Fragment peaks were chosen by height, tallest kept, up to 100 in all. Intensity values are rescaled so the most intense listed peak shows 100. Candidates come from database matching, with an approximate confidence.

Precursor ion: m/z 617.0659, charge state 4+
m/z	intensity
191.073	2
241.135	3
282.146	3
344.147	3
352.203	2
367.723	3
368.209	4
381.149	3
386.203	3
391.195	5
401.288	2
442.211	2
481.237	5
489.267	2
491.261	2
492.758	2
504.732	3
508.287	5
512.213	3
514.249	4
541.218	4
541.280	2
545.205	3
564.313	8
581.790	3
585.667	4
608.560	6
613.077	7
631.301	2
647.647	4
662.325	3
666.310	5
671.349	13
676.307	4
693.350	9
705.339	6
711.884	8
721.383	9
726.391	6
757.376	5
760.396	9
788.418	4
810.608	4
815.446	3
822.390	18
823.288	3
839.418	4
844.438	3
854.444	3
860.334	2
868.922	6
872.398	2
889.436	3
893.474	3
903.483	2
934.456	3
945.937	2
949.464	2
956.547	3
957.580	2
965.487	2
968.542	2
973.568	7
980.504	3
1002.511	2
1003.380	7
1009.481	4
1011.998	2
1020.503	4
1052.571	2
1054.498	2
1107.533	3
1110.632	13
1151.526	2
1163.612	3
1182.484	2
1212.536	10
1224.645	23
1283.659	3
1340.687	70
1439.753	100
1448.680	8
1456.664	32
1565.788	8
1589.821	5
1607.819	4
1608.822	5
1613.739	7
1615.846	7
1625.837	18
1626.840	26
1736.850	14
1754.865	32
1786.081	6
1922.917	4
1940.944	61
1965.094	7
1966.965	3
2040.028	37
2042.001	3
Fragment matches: 401.288 y_3 +ILR, 973.568 y_8, 1110.632 y_9 +H, 1340.687 y_11 +DD, 1439.753 y_12 +V, 1625.837 y_13 +W, 1754.865 y_14 +E, 1940.944 y_16 +GE, 647.647 y_16^3+, 2040.028 y_17 +V, 1020.503 y_17^2+, 956.547 y_8-NH3, 662.325 y_11-NH3^2+, 711.884 y_12-NH3^2+, 1607.819 y_13-H2O, 1608.822 y_13-NH3, 1736.850 y_14-H2O, 868.922 y_14-H2O^2+, 1922.917 y_16-H2O, 1011.998 y_17-NH3^2+, 564.313 b_6-H2O, 693.350 b_7-H2O, 822.390 b_8-H2O, 1009.481 b_9-NH3, 1107.533 b_10-H2O, 1626.840 y_13 iso1
Likeliest peptide: QPTVVGEEWVDDHSRETVILR
How sure: probable, 90%
PTMs: none | Chemical formula: C107H169N31O36 | Calculated monoisotopic mass: 2464.2347 Da | Intensity explained: 58% | Source protein: Cornulin (CRNN, Q9UBG3) | Location: 434-454 | Neutral mass: 2464.234 Da

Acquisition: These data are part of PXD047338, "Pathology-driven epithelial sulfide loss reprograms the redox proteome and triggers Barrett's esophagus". organism=Homo sapiens. Sample conditions: material: esophageal biopsy. The protease here was trypsin. Spectrometer: timsTOF Pro 2.